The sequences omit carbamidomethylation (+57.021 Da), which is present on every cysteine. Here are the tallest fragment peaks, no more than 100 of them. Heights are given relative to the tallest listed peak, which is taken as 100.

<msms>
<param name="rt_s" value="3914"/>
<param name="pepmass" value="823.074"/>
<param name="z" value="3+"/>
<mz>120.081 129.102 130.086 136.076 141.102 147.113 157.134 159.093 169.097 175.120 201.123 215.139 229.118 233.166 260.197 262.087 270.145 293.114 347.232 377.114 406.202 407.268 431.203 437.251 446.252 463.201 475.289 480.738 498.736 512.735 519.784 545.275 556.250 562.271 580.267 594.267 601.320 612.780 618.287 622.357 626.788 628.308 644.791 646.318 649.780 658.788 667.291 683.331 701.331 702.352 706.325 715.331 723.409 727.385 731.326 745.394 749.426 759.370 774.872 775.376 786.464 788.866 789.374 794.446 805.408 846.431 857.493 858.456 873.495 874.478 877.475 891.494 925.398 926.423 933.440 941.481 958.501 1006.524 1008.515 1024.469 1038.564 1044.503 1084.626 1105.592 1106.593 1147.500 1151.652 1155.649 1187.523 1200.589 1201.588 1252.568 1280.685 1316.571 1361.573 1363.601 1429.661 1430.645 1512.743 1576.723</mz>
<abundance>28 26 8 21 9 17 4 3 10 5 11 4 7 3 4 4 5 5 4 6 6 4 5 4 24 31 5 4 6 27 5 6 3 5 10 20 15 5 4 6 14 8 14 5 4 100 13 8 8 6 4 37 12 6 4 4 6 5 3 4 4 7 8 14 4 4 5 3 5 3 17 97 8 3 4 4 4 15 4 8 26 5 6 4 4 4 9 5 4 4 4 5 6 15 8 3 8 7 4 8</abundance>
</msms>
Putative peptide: M[Oxidation]GGGPHRTDVYELFPATFQTVK
ID confidence: 99%
Lower-ranked matches: none found
Mods: oxidation on M1; Chemical formula: C111H167N29O33S; Monoisotopic mass: 2466.2002 Da; Share of listed intensity explained: 67%; Organism: Dicentrarchus labrax; Neutral mass: 2466.200 Da; Residues whose order the peaks leave open: M1-G3, G4-D9, T20-V21
Explained peaks:
immonium F 120.081
y1-H2O 129.102
y1-NH3 130.086
immonium Y 136.076
int(PA-CO) 141.102
y1 147.113
int(PA) 169.097
int(TV) 201.123
b3 262.087
int(PAT) 270.145
int(YE) 293.114
y3 347.232
y8-H2O^2+ 437.251
y8^2+ 446.252
b9^2+ 463.201
y4 475.289
b10^2+ 512.735
y9^2+ 519.784
int(PATFQ) 545.275
b11^2+ 594.267
y5 622.357
int(PATFQT) 646.318
b12-H2O^2+ 649.780
b12^2+ 658.788
b13-H2O^2+ 706.325
b13^2+ 715.331
y6 723.409
b14^2+ 788.866
b14^2+ M+1 789.374
y7 794.446
y8-H2O 873.495
y8-NH3 874.478
y8 891.494
b9 925.398
b10 1024.469
y9 1038.564
y10 1151.652
b11 1187.523
b12-CH4SO 1252.568
y11 1280.685
b12 1316.571
b13 1429.661
b14 1576.723

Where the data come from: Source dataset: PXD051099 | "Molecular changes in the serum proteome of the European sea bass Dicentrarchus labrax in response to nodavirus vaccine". Material from Dicentrarchus labrax was analysed. Sample details: material: blood serum. Proteins were cut into peptides with trypsin. The mass spectrometer was Orbitrap Exploris 480.